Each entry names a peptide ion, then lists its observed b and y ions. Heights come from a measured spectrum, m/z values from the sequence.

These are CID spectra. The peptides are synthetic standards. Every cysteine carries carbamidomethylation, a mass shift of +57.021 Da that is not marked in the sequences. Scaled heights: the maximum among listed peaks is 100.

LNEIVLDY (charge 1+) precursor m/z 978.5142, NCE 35
297.108  2 y_2, 357.177  28 b_3, 410.192  2 y_3, 470.261  25 b_4, 509.261  11 y_4, 569.329  71 b_5
622.345  5 y_5, 682.413  62 b_6, 751.387  6 y_6, 797.440  100 b_7

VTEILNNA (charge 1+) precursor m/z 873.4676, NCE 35
318.141  5 y_3, 330.166  7 b_3, 431.225  38 y_4, 443.250  28 b_4, 544.309  25 y_5, 556.334  57 b_5
670.377  56 b_6, 673.352  19 y_6, 774.399  3 y_7, 784.420  100 b_7

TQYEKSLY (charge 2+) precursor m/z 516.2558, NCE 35
182.081  24 y_1, 230.114  40 b_2, 295.165  2 y_2, 369.177  4 b_6++, 382.197  2 y_3, 393.177  8 b_3
425.719  12 b_7++, 465.732  4 y_7++, 510.292  4 y_4, 522.219  2 b_4, 639.335  11 y_5, 650.314  2 b_5
737.346  4 b_6, 802.398  100 y_6, 850.430  48 b_7

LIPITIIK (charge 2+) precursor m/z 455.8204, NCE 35
147.113  2 y_1, 227.175  31 b_2, 260.197  2 y_2, 324.228  13 b_3, 342.736  67 y_6++, 399.278  17 y_7++
437.312  23 b_4, 474.329  2 y_4, 538.360  1 b_5, 587.413  1 y_5, 651.444  100 b_6, 684.465  87 y_6
764.528  6 b_7, 797.549  2 y_7

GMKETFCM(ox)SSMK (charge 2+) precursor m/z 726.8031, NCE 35
278.153  2 y_2, 317.164  4 b_3, 365.185  3 y_3, 446.207  15 b_4, 452.217  5 y_4, 453.680  1 y_7++
501.198  1 b_8++, 547.254  8 b_5, 568.725  1 y_9++, 588.230  1 b_10++, 599.253  9 y_5, 632.772  44 y_10++
653.750  6 b_11++, 694.323  100 b_6, 698.292  31 y_11++, 759.283  18 y_6, 854.354  4 b_7, 906.352  19 y_7
1001.389  2 b_8, 1007.399  42 y_8, 1088.421  2 b_9, 1136.442  34 y_9, 1175.453  3 b_10, 1264.537  3 y_10
1306.493  7 b_11

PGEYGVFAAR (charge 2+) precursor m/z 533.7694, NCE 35
155.081  5 b_2, 175.119  4 y_1, 246.156  5 y_2, 284.124  39 b_3, 317.193  14 y_3, 447.187  37 b_4
464.262  60 y_4, 504.209  7 b_5, 563.330  19 y_5, 603.277  22 b_6, 620.352  100 y_6, 750.346  7 b_7
783.415  76 y_7, 821.383  4 b_8, 892.420  3 b_9, 912.457  31 y_8, 969.479  42 y_9

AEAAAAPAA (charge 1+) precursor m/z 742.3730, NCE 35
258.145  6 y_3, 272.124  4 b_3, 329.182  8 y_4, 343.161  4 b_4, 414.198  10 b_5, 485.235  100 b_6
542.293  2 y_7, 582.288  3 b_7, 653.325  14 b_8

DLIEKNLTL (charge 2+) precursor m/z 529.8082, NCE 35
229.118  52 b_2, 233.150  30 y_2, 342.202  32 b_3, 346.234  4 y_3, 413.737  3 b_7++, 415.753  69 y_7++
460.277  5 y_4, 464.261  96 b_8++, 471.245  19 b_4, 472.295  14 y_8++, 588.372  25 y_5, 599.340  4 b_5
713.383  3 b_6, 717.414  100 y_6, 826.467  50 b_7, 830.498  64 y_7, 927.515  42 b_8